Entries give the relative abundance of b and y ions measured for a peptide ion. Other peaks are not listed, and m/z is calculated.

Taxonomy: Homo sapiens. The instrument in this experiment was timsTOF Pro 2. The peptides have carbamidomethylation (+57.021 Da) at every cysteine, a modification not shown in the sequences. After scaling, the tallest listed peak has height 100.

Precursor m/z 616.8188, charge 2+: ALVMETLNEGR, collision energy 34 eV
    232.140 : 98.7 "y2"
    284.197 : 36.4 "b3"
    544.280 : 73.1 "b5"
    588.310 : 26.0 "y5"
    689.358 : 65.4 "y6"
    818.400 : 100.0 "y7"
    949.441 : 99.1 "y8"
    1048.509 : 21.6 "y9"
    1161.593 : 11.7 "y10"

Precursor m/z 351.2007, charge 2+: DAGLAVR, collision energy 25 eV
    244.093 : 52.3 "b3"
    274.187 : 79.0 "y2"
    345.224 : 44.1 "y3"
    458.309 : 62.1 "y4"
    515.330 : 100.0 "y5"
    586.367 : 16.9 "y6"

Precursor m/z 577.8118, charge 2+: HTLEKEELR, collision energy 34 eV
    239.114 : 46.3 "b2"
    352.198 : 33.5 "b3"
    481.241 : 53.7 "b4"
    546.288 : 30.7 "y4"
    803.426 : 45.9 "y6"
    916.510 : 100.0 "y7"
    980.505 : 47.7 "b8"
    1017.557 : 81.2 "y8"

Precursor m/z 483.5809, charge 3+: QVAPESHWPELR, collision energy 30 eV
    288.203 : 36.1 "y2"
    419.222 : 66.4 "y6^2+"
    514.298 : 76.2 "y4"
    575.786 : 100.0 "y9^2+"
    700.378 : 53.5 "y5"
    837.437 : 59.9 "y6"
    924.469 : 35.2 "y7"
    1053.511 : 9.9 "y8"
    1150.564 : 25.2 "y9"

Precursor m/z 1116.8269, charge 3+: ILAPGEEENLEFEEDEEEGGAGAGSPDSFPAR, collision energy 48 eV
    577.309 : 37.2 "y5"
    581.329 : 100.0 "b6"
    688.315 : 20.4 "y15^2+"
    789.389 : 63.5 "y7"
    876.421 : 61.3 "y8"
    933.442 : 48.2 "y9"
    1004.480 : 24.8 "y10"
    1061.501 : 81.0 "y11"
    1066.542 : 80.3 "b10"
    1189.560 : 38.7 "y13"
    1246.581 : 54.7 "y14"

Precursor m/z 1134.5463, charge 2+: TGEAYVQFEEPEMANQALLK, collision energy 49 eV
    288.119 : 27.8 "b3"
    359.156 : 100.0 "b4"
    373.281 : 48.9 "y3"
    444.318 : 72.9 "y4"
    522.219 : 42.8 "b5"
    572.377 : 50.4 "y5"
    621.288 : 47.4 "b6"
    686.420 : 24.8 "y6"
    749.346 : 31.6 "b7"
    757.457 : 46.6 "y7"
    888.497 : 83.4 "y8"
    896.415 : 86.5 "b8"
    1017.540 : 43.6 "y9"
    1025.457 : 60.2 "b9"
    1114.593 : 29.3 "y10"
    1154.500 : 25.6 "b10"
    1243.635 : 42.1 "y11"
    1372.678 : 43.6 "y12"
    1519.746 : 33.1 "y13"

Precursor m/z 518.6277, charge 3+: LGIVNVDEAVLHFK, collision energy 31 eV
    284.197 : 8.2 "b3"
    294.181 : 13.8 "y2"
    357.719 : 19.8 "y6^2+"
    383.265 : 13.1 "b4"
    431.240 : 85.6 "y3"
    479.753 : 22.6 "y8^2+"
    497.308 : 14.6 "b5"
    529.287 : 35.9 "y9^2+"
    544.324 : 82.8 "y4"
    586.309 : 24.5 "y10^2+"
    596.377 : 18.1 "b6"
    635.843 : 37.2 "y11^2+"
    643.393 : 46.2 "y5"
    711.404 : 33.3 "b7"
    714.430 : 71.6 "y6"
    720.896 : 20.4 "y13^2+"
    840.446 : 9.5 "b8"
    843.472 : 51.4 "y7"
    911.483 : 16.6 "b9"
    958.499 : 100.0 "y8"
    1010.552 : 11.8 "b10"
    1057.568 : 14.2 "y9"
    1171.611 : 38.7 "y10"
    1270.679 : 16.3 "y11"

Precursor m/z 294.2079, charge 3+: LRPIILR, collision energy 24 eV
    270.192 : 71.3 "b2"
    288.203 : 100.0 "y2"
    367.245 : 31.7 "b3"
    384.266 : 84.8 "y6^2+"
    401.287 : 82.3 "y3"
    480.329 : 42.1 "b4"
    514.371 : 55.5 "y4"
    593.413 : 46.3 "b5"
    611.424 : 52.4 "y5"

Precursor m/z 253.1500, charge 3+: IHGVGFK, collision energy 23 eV
    251.150 : 57.6 "b2"
    294.181 : 69.6 "y2"
    308.172 : 100.0 "b3"
    351.203 : 63.2 "y3"
    464.262 : 27.2 "b5"
    611.330 : 7.2 "b6"

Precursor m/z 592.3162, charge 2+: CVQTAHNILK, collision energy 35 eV
    260.106 : 88.9 "b2"
    388.165 : 42.4 "b3"
    487.324 : 78.8 "y4"
    489.213 : 100.0 "b4"
    624.383 : 71.7 "y5"
    695.420 : 47.5 "y6"
    697.309 : 28.3 "b6"
    796.468 : 84.9 "y7"
    811.352 : 57.6 "b7"
    924.436 : 60.6 "b8"
    924.526 : 91.9 "y8"
    1023.595 : 24.2 "y9"
    1037.520 : 72.7 "b9"